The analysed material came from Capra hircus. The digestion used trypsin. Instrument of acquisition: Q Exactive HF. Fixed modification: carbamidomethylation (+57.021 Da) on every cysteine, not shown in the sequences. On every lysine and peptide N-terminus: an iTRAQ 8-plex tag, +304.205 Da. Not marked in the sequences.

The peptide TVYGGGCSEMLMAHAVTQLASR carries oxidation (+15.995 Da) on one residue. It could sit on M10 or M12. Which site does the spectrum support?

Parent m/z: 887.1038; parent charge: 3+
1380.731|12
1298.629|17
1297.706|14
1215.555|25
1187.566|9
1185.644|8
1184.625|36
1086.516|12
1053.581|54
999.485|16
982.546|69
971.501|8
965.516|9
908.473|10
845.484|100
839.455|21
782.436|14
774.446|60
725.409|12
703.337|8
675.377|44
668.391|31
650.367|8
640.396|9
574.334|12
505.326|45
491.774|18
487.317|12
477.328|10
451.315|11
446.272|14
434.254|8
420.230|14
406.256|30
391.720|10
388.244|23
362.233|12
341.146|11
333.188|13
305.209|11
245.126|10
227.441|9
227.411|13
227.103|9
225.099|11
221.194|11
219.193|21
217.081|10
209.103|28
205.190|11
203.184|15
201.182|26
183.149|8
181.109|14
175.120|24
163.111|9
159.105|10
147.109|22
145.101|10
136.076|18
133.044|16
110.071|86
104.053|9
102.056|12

Modification at M10 explains y11 at 1184.625 and y12 at 1297.706; modification at M12 does not. TVYGGGCSEM[Oxidation]LMAHAVTQLASR, with M10 as the site.

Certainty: 99%
Fragment ions: 175.12 is y1; 333.19 is y3; 446.27 is y4; 574.33 is y5; 675.38 is y6; 774.45 is y7; 845.48 is y8; 982.55 is y9; 491.77 is y9++; 1053.58 is y10; 1184.63 is y11; 1297.71 is y12; 406.26 is b1; 505.33 is b2; 668.39 is b3; 725.41 is b4; 782.44 is b5; 839.46 is b6; 999.49 is b7; 1086.52 is b8; 1215.56 is b9; 245.13 is y2-NH3; 965.52 is y9-NH3; 1380.73 is y13-CH4SO; 487.32 is b2-H2O; 477.33 is a2; 640.40 is a3; 1187.57 is a9; 181.11 is int. AH-CO; 209.10 is int. AH; 217.08 is int. SE; 102.06 is imm(E); 104.05 is imm(M); 110.07 is imm(H); 133.04 is imm(C(cam)); 136.08 is imm(Y)